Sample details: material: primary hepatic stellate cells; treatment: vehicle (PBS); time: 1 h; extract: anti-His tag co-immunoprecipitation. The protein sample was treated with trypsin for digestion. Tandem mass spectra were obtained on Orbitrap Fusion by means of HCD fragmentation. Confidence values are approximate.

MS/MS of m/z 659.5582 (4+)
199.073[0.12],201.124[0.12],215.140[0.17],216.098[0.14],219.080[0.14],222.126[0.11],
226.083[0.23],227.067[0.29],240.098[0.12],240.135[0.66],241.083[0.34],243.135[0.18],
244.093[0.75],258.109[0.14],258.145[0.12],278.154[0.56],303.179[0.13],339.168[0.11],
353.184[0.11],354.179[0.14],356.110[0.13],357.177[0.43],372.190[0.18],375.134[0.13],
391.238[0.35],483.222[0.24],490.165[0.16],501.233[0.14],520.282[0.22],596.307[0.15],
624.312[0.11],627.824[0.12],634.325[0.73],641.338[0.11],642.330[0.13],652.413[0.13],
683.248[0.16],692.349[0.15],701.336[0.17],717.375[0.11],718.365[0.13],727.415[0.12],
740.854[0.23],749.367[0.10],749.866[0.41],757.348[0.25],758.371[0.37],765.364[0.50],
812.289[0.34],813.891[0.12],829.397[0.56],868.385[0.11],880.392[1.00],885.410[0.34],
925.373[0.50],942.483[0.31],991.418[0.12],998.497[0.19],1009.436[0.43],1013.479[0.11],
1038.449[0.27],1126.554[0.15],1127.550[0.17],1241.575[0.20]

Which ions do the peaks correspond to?
y2 +MK at 278.154 | y3 +L at 391.238 | y4 +E at 520.282 | y5 +N at 634.325 | y6 +M at 765.364 | y7 +D at 880.392 | y8 +E at 1009.436 | b2 +EK at 258.145 | b3 +N at 372.190 | b4 +E at 501.233 | b10^2+ at 627.824 | b11^2+ +E at 692.349 | b12^2+ +D at 749.866 | b13^2+ +Q at 813.891 | y8-18 at 991.418 | b2-18 at 240.135 | b3-18 at 354.179 | b4-18 at 483.222 | b5-18 at 596.307 | b12-18^2+ at 740.854 | int. EI-28 at 215.140 | int. NE-28 at 216.098 | int. NE-18 at 226.083 | int. QE-18 at 240.098 | int. EI at 243.135 | int. NE at 244.093 | int. QE at 258.109 | int. NEI-18 at 339.168 | int. NEI at 357.177 | int. MNE at 375.134 | int. EDMN at 490.165

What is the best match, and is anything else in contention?
EKNEIQNRLEEDQEDMNELMK
ID confidence: 99%
Competing matches: n/a

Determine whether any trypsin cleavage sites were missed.
Missed cleavages: 2; C-terminal to K2 and R8.

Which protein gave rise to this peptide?
Unconventional myosin-XVIIIa (MYO18A, Q92614), residues 1740 to 1760.